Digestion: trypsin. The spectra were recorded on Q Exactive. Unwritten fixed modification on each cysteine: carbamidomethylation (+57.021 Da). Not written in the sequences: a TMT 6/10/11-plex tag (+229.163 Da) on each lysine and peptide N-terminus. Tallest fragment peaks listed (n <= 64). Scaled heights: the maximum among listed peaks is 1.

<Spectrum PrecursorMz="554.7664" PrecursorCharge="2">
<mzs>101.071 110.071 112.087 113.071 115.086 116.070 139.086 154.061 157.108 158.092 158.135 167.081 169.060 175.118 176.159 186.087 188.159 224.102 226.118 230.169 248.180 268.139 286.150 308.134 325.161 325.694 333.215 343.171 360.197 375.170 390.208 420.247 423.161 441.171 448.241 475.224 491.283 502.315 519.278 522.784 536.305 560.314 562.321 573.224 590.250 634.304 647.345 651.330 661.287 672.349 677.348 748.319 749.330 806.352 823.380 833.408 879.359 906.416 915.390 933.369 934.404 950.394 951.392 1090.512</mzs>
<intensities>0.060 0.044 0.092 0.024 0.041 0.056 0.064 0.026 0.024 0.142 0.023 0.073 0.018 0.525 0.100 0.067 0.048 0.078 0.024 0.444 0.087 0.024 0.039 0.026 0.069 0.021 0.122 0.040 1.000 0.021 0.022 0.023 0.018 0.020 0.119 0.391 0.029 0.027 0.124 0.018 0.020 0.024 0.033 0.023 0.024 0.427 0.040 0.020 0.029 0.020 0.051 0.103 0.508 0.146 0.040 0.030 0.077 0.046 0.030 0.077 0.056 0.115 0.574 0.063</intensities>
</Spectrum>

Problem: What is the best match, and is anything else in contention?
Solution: MSADDGQR - 0.99

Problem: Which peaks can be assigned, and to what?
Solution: y1 = 175.118; y3 = 360.197; y4 = 475.224; y5 = 590.250; y6 = 661.287; y7 = 748.319; b2 = 448.241; b3 = 519.278; b4 = 634.304; b5 = 749.330; b6 = 806.352; b7 = 934.404; y1-H2O = 157.108; y1-NH3 = 158.092; y2-NH3 = 286.150; y3-NH3 = 343.171; y5-NH3 = 573.224; a1 = 333.215; a2 = 420.247; a3 = 491.283; a7 = 906.416; int. GQ = 186.087; immonium Q = 101.071; immonium R-NH3 = 112.087; cleaved tag = 230.169

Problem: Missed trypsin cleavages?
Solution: None present.

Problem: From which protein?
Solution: PH domain-containing protein (NEMVEDRAFT_v1g224473, A7TAE6), residues 187 to 194.

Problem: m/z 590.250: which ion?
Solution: The peak at m/z 590.250 is the ion y5, which here means the last 5 residues (DDGQR), charge 1+.